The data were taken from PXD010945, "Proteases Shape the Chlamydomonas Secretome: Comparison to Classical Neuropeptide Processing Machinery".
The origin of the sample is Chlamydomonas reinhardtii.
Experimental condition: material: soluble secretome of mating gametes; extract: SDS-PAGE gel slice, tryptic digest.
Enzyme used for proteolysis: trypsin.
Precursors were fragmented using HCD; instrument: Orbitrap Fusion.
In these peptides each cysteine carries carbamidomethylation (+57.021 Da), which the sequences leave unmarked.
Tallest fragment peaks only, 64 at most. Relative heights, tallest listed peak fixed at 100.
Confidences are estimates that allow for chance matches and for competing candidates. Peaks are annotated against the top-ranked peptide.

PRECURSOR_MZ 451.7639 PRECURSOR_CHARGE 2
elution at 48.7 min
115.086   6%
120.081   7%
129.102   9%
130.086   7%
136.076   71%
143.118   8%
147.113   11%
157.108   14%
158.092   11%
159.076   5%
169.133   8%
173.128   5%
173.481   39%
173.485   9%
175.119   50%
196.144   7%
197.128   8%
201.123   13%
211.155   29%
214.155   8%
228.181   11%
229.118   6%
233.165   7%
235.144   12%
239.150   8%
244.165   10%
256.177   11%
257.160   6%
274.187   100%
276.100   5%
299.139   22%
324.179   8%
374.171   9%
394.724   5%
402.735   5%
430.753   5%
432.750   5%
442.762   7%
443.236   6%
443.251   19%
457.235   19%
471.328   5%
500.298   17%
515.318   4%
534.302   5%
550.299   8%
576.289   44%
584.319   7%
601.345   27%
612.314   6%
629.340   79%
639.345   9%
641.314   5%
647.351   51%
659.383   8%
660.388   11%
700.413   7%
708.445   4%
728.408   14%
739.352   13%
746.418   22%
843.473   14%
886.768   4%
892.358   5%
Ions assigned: [(175.12, "y1 +R"), (274.19, "y2 +V"), (550.30, "y4 +FE"), (647.35, "y5 +P"), (324.18, "y5 2+"), (746.42, "y6 +V"), (256.18, "b2 +RV"), (500.30, "b4 +PF"), (629.34, "b5 +E"), (728.41, "b6 +V"), (157.11, "y1-H2O"), (158.09, "y1-NH3"), (257.16, "y2-NH3"), (239.15, "b2-NH3"), (612.31, "b5-NH3"), (228.18, "a2"), (601.35, "a5"), (700.41, "a6"), (442.76, "parent-H2O 2+"), (443.25, "parent-NH3 2+"), (169.13, "internal VP-CO"), (197.13, "internal VP"), (201.12, "internal EV-CO"), (229.12, "internal EV"), (374.17, "internal PFE"), (120.08, "Imm-F")]
Suggested sequence: RVPFEVR, 0.99
PTMs: none | Molecular formula: C41H67N13O10 | Calculated monoisotopic mass: 901.5134 Da | Precursor error: -0.2 ppm | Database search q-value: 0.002 | Measured neutral mass: 901.513 Da | Residues whose order the peaks leave open: none